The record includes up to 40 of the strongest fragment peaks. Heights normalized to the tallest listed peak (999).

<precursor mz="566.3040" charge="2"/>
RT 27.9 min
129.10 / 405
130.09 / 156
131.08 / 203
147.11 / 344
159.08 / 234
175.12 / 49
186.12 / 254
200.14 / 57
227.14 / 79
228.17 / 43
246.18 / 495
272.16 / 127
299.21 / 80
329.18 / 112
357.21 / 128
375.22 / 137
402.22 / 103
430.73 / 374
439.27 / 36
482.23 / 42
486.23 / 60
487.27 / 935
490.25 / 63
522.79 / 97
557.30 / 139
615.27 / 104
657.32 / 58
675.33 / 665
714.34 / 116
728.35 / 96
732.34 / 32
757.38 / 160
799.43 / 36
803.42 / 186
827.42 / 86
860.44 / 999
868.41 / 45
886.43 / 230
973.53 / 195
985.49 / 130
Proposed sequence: SAIGKGQDEVK
Probability: 99%
Monoisotopic mass: 1130.5932 Da
Bonds covered: 9 of 10
Order not fixed by the main ion series: G6-Q7
Identified fragments: 129.10 [y1-18]; 130.09 [y1-17]; 131.08 [a2]; 147.11 [y1]; 159.08 [b2]; 186.12 [internal GK]; 228.17 [y2-18]; 246.18 [y2]; 272.16 [b3]; 299.21 [internal IGK]; 329.18 [b4]; 357.21 [y3-18]; 375.22 [y3]; 402.22 [y7^2]; 430.73 [y8^2]; 439.27 [b5-18]; 487.27 [y9^2]; 490.25 [y4]; 522.79 [y10^2]; 557.30 [parent-18^2]; 657.32 [y6-18]; 675.33 [y6]; 757.38 [b8]; 803.42 [y7]; 860.44 [y8]; 868.41 [b9-18]; 886.43 [b9]; 973.53 [y9]; 985.49 [b10]

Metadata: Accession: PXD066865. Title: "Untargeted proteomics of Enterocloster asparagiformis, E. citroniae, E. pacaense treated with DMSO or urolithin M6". Enzymatic digestion was performed using trypsin. What were the spectra measured on? Orbitrap Fusion.